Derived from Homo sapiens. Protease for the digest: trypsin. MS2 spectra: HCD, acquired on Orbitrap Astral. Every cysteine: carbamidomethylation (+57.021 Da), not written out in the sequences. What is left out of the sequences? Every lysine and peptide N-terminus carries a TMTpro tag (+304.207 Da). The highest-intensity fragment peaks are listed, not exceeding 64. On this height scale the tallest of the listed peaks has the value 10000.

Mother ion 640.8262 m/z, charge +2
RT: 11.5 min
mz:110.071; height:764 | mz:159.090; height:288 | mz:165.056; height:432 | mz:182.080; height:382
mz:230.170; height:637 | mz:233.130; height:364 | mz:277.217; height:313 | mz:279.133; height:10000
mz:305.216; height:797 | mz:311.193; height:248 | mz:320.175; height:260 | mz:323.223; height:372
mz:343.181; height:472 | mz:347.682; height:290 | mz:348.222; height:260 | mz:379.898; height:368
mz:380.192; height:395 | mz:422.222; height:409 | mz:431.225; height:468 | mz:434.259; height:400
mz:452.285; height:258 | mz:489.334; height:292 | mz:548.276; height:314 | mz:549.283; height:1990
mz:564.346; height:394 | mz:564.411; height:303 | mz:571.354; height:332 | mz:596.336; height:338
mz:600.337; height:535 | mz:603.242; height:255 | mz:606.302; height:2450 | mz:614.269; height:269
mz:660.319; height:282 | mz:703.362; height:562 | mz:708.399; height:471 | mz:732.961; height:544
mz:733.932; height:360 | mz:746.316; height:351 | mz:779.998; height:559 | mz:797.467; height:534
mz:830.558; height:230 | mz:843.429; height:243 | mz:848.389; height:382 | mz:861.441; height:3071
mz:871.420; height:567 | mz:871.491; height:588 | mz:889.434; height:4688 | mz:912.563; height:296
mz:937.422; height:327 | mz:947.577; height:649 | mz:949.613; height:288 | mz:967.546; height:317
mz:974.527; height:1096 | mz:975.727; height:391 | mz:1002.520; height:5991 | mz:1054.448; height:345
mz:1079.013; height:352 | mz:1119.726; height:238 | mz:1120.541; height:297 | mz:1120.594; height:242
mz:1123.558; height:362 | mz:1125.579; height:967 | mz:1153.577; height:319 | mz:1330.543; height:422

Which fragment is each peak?
159.090: imm(W)
182.080: y1
279.133: y2
305.216: intact tag
434.259: b1
549.283: b2
606.302: b3
703.362: b4
861.441: a5
871.420: b5-H2O
889.434: b5
974.527: a6
1002.520: b6

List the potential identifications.
EDGPWIPY (0.99)

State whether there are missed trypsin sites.
No missed cleavages.

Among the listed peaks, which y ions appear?
y1 and y2.